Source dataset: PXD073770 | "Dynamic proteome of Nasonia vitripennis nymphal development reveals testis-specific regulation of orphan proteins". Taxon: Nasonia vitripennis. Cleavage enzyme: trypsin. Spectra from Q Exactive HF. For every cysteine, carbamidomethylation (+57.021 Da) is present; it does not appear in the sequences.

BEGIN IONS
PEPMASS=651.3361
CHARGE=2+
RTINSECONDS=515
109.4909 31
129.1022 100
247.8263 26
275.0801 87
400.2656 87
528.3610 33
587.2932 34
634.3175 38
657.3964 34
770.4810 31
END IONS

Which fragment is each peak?
y3	400.27
y4	528.36
y5	657.40
y6	770.48
b2	275.08
y1-H2O	129.10

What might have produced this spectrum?
NCEQLEKPRK (prob. 0.99)

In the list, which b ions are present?
b2.

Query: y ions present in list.
y3, y4, y5 and y6.

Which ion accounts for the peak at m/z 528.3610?
That peak, m/z 528.3610, is y4: the last 4 residues (KPRK), charge 1+.